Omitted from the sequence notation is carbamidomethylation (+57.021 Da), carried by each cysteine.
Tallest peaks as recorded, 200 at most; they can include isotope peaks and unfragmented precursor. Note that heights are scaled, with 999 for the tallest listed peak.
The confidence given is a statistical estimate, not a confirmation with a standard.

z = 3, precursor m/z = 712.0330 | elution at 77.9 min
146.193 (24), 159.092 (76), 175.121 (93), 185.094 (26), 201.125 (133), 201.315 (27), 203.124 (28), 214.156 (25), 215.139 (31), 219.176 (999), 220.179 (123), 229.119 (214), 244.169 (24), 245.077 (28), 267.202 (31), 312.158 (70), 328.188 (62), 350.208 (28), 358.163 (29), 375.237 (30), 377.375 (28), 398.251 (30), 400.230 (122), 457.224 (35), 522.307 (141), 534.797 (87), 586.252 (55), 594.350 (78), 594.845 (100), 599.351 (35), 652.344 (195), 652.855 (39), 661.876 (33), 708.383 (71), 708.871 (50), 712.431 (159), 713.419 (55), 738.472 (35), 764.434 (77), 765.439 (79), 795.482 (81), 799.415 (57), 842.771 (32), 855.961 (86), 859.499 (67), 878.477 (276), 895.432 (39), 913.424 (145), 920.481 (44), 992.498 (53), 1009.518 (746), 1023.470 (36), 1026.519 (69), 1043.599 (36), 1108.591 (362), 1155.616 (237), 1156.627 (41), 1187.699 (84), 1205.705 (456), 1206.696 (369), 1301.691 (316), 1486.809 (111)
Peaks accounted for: 1009.518 y8, 1108.591 y9, 878.477 y7, 229.119 b2, 913.424 b8, 522.307 y4, 201.125 a2, 175.121 y1, 764.434 y6, 1026.519 b9, 328.188 b3, 992.498 y8-NH3, 895.432 b8-H2O, 375.237 y3, 358.163 internal LDE
Best candidate: VEVLDENNLVMNLEFSIR
Est. probability: 99%
Mods: none
Chemical formula: C93H152N24O31S
Precursor mass error: -0.2 ppm
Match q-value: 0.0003
Protein: Secreted phosphoprotein 24 (SPP2, Q13103)
Neutral mass: 2133.077 Da
Order not fixed by the main ion series: V1-E2, L4-N8, L13-E14, S16-I17

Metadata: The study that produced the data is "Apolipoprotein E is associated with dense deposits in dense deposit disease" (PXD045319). The sample was prepared from Homo sapiens. Recorded for this sample: material: laser-microdissected glomeruli (FFPE kidney biopsy); clinical group: dense deposit disease. The protease here was trypsin.